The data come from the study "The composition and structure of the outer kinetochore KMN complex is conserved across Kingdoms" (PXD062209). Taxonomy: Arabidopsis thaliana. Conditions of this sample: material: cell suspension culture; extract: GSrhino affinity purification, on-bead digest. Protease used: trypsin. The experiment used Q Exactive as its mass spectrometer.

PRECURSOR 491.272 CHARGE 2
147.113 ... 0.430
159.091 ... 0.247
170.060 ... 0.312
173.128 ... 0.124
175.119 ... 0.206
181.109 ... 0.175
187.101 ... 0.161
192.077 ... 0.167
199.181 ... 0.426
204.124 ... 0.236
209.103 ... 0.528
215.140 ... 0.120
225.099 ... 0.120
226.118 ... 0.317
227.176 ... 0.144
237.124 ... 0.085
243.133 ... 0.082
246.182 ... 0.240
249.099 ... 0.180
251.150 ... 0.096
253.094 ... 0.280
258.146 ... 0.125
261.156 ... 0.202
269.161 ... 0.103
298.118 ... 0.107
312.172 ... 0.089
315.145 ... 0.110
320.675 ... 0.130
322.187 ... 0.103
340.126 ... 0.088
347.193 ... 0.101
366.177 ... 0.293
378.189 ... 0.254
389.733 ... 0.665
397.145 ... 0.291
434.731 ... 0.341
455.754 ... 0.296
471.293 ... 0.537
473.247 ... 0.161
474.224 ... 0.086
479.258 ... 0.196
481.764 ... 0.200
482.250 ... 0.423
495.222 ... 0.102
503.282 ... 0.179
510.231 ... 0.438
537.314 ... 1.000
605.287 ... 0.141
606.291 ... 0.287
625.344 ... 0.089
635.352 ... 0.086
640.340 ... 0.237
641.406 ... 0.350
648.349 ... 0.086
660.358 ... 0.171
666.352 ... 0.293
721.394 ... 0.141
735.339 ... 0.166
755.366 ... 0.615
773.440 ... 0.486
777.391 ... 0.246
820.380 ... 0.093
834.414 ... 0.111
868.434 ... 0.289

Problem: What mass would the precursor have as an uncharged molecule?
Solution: By the relation M = (m/z − 1.00728) × 2, M is 980.529 Da.

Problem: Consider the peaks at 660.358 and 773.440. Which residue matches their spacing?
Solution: A difference of 113.082 is observed; it matches leucine or isoleucine (L/I), residue mass 113.084.

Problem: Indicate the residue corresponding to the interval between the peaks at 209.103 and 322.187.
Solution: The residue matching the gap of 113.084 is leucine or isoleucine (L/I), residue mass 113.084.

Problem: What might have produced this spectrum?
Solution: AHLEALAEK
Posterior probability: 0.90

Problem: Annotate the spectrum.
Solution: 147.113 -> y1, 181.109 -> a2, 209.103 -> b2, 226.118 -> b4 2+, 258.146 -> y2-H2O, 322.187 -> b3, 347.193 -> y3, 455.754 -> y8 2+, 635.352 -> b6, 660.358 -> y6, 773.440 -> y7
Probably mixed in: DSHGIPQVK, charge 2, m/z 490.76; its peaks: 246.182 -> y2, 340.126 -> b3, 397.145 -> b4, 471.293 -> y4, 510.231 -> b5, 735.339 -> b7, 834.414 -> b8